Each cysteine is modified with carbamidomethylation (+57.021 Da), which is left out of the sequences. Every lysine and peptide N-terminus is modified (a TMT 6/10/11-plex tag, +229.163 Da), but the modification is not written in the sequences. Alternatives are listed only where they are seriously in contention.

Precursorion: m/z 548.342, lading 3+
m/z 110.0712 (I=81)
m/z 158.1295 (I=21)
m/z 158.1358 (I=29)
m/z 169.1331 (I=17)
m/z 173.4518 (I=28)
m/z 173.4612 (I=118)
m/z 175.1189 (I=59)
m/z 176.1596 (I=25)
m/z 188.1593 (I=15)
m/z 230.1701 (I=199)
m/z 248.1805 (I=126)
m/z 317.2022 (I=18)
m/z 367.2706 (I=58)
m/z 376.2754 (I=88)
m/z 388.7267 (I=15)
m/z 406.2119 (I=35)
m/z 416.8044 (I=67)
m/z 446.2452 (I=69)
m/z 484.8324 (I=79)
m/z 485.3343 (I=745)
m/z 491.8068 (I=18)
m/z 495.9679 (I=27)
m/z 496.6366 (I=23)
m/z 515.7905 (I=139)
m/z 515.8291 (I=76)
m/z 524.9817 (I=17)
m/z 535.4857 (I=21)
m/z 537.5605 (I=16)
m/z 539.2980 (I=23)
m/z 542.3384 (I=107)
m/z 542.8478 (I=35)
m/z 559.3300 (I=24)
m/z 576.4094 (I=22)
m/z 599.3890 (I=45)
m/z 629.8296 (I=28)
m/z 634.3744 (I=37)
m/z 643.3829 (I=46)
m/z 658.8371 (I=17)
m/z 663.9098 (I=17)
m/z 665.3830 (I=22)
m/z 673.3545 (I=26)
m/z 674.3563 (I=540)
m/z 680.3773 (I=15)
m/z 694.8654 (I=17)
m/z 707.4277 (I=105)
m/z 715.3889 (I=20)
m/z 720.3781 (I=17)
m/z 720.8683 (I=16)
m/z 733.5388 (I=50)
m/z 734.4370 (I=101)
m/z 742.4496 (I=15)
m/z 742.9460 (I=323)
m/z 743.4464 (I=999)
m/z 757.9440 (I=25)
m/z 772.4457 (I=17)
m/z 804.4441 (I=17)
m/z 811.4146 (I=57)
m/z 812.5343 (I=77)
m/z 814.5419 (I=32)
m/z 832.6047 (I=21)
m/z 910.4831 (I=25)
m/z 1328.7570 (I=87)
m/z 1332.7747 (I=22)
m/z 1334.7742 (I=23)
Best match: SEIDHVKK - 0.99
Cleavages seen: 7 of 7
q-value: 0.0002
Order taken from the database: none
Interpreted peaks:
- 110.07: imm(H)
- 230.17: whole tag
- 317.20: b1
- 367.27: y2^2
- 376.28: y1
- 406.21: b5^2
- 416.80: y3^2
- 446.25: b2
- 485.33: y4^2
- 542.34: p-H2O^3
- 542.85: y5^2
- 559.33: b3
- 599.39: y6^2
- 634.37: b7^2
- 663.91: y7^2
- 674.36: b4
- 733.54: y2
- 811.41: b5
- 832.60: y3
- 910.48: b6

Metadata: Source organism: Homo sapiens. Recorded for this sample: material: sperm from semen; clinical group: normal. The protein sample was treated with trypsin for digestion. Run on Orbitrap Fusion, fragmented with HCD.